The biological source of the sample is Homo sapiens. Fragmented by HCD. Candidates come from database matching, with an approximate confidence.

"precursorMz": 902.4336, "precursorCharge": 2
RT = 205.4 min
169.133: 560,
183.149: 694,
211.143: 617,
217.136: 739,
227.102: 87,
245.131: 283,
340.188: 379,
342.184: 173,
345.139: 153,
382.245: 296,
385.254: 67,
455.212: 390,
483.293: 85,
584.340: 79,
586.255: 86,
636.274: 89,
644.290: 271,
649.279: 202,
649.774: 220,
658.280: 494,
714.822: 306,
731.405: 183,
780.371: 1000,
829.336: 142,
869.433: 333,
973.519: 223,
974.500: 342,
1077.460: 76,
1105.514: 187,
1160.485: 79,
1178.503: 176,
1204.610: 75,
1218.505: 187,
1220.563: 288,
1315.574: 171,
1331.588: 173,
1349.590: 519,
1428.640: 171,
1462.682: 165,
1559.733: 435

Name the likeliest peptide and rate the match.
1. IMPLEDMNEFTTHIL	99%

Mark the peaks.
m/z 780.371: y13²⁺
m/z 217.136: a2
m/z 183.149: int PL-CO
m/z 211.143: int PL
m/z 1349.590: y11
m/z 1559.733: y13
m/z 455.212: int PLED
m/z 340.188: int PLE
m/z 974.500: y8
m/z 382.245: y3
m/z 1220.563: y10
m/z 245.131: b2
m/z 1105.514: y9
m/z 731.405: y6
m/z 342.184: b3
m/z 1331.588: y11-H2O
m/z 1462.682: y12
m/z 586.255: int PLEDM
m/z 483.293: y4
m/z 584.340: y5

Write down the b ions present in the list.
b2 and b3.

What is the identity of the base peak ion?
The peak at m/z 780.371 is assigned to y13²⁺, which represents the last 13 residues (PLEDMNEFTTHIL), charge 2+.

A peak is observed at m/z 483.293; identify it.
m/z 483.293 represents y4, namely the last 4 residues (THIL), charge 1+.